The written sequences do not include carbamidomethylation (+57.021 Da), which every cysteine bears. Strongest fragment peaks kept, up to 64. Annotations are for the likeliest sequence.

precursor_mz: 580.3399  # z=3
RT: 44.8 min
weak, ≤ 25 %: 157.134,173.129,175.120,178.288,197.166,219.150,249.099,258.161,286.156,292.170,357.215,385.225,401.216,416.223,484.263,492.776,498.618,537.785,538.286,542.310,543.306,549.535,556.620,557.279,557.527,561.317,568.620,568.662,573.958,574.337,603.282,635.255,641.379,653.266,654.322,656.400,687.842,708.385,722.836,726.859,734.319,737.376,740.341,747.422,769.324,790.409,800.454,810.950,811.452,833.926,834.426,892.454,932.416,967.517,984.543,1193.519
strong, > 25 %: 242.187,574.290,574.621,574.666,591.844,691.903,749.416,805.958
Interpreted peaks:
mz,ion
175.120,y(1)
242.187,b(2)
357.215,b(3)
484.263,y(8)-NH3(2+)
492.776,y(8)(2+)
542.310,y(9)(2+)
574.337,prec-H2O(3+)
574.666,prec-NH3(3+)
591.844,y(10)(2+)
641.379,y(11)(2+)
656.400,b(6)
691.903,y(12)(2+)
749.416,y(13)(2+)
805.958,y(14)(2+)
967.517,y(8)-NH3
984.543,y(8)
Assignment: KLDTVVVPTNRPMIR [very strong, 99%]
Modifications: none | Formula: C76H135N23O21S | Precursor error: +3.2 ppm | Backbone bonds with an ion: 8 of 14 | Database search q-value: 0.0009 | Protein's organism: Escherichia coli | Measured neutral mass: 1737.998 Da | Cleavage: one end was not made by the enzyme | Residues whose order the peaks leave open: P8-I14

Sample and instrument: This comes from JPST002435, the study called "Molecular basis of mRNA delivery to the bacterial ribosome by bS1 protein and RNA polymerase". Organism of origin: Escherichia coli. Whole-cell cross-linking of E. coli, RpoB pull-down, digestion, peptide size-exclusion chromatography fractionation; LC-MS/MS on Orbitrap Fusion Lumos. Sample details: fraction: peptide SEC fraction 10. Digested with trypsin. For these measurements the instrument was Orbitrap Fusion Lumos and fragmentation was done by HCD.